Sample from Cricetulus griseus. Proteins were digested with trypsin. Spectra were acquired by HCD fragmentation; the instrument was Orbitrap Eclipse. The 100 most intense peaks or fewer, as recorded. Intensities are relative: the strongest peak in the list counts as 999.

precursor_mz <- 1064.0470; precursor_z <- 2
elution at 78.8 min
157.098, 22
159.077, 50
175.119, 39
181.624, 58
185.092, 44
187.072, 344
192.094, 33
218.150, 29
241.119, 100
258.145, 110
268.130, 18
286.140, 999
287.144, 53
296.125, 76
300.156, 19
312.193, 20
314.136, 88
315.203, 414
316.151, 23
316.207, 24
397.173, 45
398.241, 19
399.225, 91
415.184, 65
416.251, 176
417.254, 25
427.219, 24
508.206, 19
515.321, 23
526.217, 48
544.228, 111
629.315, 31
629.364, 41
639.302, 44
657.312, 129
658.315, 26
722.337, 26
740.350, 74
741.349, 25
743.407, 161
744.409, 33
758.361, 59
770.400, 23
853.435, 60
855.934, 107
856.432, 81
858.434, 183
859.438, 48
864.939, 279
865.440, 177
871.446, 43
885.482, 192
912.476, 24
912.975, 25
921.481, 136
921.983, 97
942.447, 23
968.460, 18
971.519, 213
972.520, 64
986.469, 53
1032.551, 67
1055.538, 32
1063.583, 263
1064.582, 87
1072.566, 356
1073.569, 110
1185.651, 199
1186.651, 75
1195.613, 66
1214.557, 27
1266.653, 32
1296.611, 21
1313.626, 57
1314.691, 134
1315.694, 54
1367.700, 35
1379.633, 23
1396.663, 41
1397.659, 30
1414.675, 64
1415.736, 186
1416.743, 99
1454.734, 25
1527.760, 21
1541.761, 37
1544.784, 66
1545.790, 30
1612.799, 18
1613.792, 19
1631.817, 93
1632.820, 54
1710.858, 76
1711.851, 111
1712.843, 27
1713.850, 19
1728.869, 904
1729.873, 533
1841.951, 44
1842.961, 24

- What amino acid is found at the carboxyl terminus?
  Lysine, K.

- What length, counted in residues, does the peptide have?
  A total of 20 residues.

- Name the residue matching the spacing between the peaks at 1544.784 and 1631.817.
  Subtraction gives 87.033, which matches the residue mass of serine (S) (87.032).

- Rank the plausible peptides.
  DAVLPSETELTLDNNVTPAK
Estimated probability: 0.99

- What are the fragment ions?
  y2 = 218.150, y3 = 315.203, y4 = 416.251, y5 = 515.321, y6 = 629.364, y7 = 743.407, y8 = 858.434, y9 = 971.519, y10 = 1072.566, y11 = 1185.651, y12 = 1314.691, y13 = 1415.736, y14 = 1544.784, y15 = 1631.817, y16 = 1728.869, y16(2+) = 864.939, y17 = 1841.951, y17(2+) = 921.481, b2 = 187.072, b3 = 286.140, b4 = 399.225, b9 = 942.447, b10 = 1055.538, b16 = 1711.851, y4-18 = 398.241, y14-17 = 1527.760, y16-18 = 1710.858, y16-18(2+) = 855.934, y17-18(2+) = 912.476, b3-18 = 268.130, a2 = 159.077, a3 = 258.145, internal PS-28 = 157.098, internal PS = 185.092, internal PSE-18 = 296.125, internal PSE = 314.136, internal PSET = 415.184, internal LPSE = 427.219, internal PSETE = 544.228, internal PSETEL = 657.312, b3 iso1 = 287.144, y3 iso1 = 316.207, y4 iso1 = 417.254, internal PSETEL iso1 = 658.315, y7 iso1 = 744.409, y16-18(2+) iso1 = 856.432, y8 iso1 = 859.438, y16(2+) iso1 = 865.440, y17-18(2+) iso1 = 912.975, y17(2+) iso1 = 921.983, y9 iso1 = 972.520, y10 iso1 = 1073.569, y11 iso1 = 1186.651, y12 iso1 = 1315.694, y13 iso1 = 1416.743, y14 iso1 = 1545.790, y15 iso1 = 1632.820, b16 iso1 = 1712.843, y16 iso1 = 1729.873, y17 iso1 = 1842.961
Probable co-eluting peptide: SLDVTASSTAYFPPGATLSSR, 2+, precursor 1064.54. Ions: y1 = 175.119, b3 = 316.151, y9 = 885.482, y10 = 1032.551, y11 = 1195.613, y12 = 1266.653, y13 = 1367.700, y14 = 1454.734, y15 = 1541.761, y16 = 1612.799, y17 = 1713.850